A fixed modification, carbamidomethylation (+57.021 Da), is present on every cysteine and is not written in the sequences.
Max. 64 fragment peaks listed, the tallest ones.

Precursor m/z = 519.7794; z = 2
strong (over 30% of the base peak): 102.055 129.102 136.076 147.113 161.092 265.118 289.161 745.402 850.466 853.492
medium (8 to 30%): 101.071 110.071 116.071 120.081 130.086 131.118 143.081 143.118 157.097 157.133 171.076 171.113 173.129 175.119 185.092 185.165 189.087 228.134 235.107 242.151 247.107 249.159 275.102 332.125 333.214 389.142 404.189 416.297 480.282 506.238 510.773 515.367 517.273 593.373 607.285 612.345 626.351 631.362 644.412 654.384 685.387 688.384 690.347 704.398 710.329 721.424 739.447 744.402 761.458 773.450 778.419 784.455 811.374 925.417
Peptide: STEQLFSVK
Match probability: 0.99
PTMs: none | Precursor mass error: +4.7 ppm | Intensity explained: 32% | Bonds covered: 5 of 8 | Observed mass: 1037.544 Da
Ions assigned: imm Q (101.071), imm E (102.055), imm F (120.081), y(1)-18 (129.102), y(1)-17 (130.086), y(1) (147.113), a(2) (161.092), b(2)-18 (171.076), b(2) (189.087), y(3) (333.214), y(4) (480.282), precursor-18^2+ (510.773), y(6)-17 (704.398), y(6) (721.424), y(7) (850.466)
Looks chimeric with: KGLVTEGVEEVIKR, 3+, precursor 519.64. Ions: y(1) (175.119), y(3) (416.297), y(4) (515.367), y(5) (644.412), b(7) (685.387), y(6) (773.450), b(8) (784.455)

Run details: Protease for the digest: trypsin. Instrument: Orbitrap Exploris 480, HCD.